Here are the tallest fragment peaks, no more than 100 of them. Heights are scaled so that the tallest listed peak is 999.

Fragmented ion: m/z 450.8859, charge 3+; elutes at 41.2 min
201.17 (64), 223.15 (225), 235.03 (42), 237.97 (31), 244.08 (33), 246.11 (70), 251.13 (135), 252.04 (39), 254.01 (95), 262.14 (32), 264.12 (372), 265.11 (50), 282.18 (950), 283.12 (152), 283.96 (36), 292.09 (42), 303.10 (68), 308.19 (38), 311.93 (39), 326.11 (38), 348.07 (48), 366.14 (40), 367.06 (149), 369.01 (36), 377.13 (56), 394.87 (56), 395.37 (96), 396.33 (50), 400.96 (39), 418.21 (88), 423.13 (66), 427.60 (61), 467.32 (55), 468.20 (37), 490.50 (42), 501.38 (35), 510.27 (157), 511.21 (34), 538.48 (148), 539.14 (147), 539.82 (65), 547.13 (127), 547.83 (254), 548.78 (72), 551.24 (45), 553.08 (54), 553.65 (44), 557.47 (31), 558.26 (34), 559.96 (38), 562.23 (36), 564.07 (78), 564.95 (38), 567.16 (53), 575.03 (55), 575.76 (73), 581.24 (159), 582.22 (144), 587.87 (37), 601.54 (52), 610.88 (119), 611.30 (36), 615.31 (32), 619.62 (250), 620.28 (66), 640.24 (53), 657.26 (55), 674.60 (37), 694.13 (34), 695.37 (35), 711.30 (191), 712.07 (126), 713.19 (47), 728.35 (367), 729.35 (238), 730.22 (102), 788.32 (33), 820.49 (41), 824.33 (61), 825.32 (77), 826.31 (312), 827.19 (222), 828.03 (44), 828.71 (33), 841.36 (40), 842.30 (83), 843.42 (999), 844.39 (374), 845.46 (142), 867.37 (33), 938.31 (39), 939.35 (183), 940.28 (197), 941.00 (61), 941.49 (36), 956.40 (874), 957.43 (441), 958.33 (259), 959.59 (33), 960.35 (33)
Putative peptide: ISGHLDFYREN
Chance of being right: 0.99
Next best: none
Precursor mass error: -0.4 ppm | Explained intensity: 35% | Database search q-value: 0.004 | Precursor neutral mass: 1349.636 Da | Specificity: one end was not made by the enzyme
Assigned peaks: 262.14 y2 | 418.21 y3 | 581.24 y4 | 728.35 y5 | 843.42 y6 | 956.40 y7 | 547.13 y8^2+ | 619.62 y10^2+ | 201.17 b2 | 395.37 b4 | 711.30 y5-NH3 | 538.48 y8-H2O^2+ | 844.39 y6 M+1 | 957.43 y7 M+1

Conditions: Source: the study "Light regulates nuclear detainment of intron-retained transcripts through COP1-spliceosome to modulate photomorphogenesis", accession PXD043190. In terms of species, the sample is from Arabidopsis thaliana. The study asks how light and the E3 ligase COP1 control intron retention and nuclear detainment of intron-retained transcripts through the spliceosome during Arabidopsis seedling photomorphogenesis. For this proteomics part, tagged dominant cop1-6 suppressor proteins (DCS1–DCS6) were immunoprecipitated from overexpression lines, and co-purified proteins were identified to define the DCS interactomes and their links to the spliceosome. Sample details: genotype: DCS6 overexpression (YFP tag); treatment: immunoprecipitation bait DCS6 (YFP tag). The digestion used trypsin. MS/MS on Orbitrap Fusion, fragmentation by HCD. Expect fragment mass errors of up to 0.5 m/z.